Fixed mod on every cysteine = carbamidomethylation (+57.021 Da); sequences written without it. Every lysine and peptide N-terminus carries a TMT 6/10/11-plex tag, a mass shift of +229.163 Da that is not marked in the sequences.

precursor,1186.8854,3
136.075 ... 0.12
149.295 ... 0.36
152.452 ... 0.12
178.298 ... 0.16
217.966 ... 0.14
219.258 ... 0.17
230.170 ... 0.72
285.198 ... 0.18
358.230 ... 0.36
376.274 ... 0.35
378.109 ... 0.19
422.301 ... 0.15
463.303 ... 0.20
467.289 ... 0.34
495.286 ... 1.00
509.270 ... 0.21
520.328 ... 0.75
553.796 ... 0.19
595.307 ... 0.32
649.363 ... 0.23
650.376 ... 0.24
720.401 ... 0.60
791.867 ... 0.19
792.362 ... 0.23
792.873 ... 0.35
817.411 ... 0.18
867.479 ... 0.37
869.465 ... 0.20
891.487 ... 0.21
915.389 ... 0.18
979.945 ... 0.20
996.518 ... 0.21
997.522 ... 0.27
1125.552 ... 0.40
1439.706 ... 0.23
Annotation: 136.075: Y immonium; 230.170: tag ion; 358.230: b1; 376.274: y1; 463.303: y2; 467.289: a2; 495.286: b2; 509.270: b8-H2O^2+; 520.328: y3; 553.796: b9^2+; 595.307: b10-H2O^2+; 649.363: y4; 720.401: y5; 791.867: b13^2+; 792.362: b13^2+ M+1; 867.479: y6; 891.487: b6; 979.945: y15-H2O^2+; 996.518: y7; 1125.552: y8; 1439.706: y11
Plausible peptides:
  QHPLADGSATMEDMNEYSNIEEFAEGSK (0.99)
Mods: only the fixed ones | Molecular formula: C145[13C]8H234N36[15N]2O55S2 | Theoretical neutral mass: 3557.6332 Da | Intensity explained: 72% | Species: Mus musculus | Residues whose order the peaks leave open: P3-D6, G7-A9, T10-D13, M14-Y17, S18-I20

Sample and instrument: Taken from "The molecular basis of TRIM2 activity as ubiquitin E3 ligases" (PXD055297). Species in the dataset: Homo sapiens and Mus musculus. Conditions of this sample: method: TMT isobaric labelling, high pH reversed-phase fractionation, nanoLC-MS/MS DDA; fraction: fraction 7. Enzyme: trypsin. The spectra were recorded with HCD fragmentation.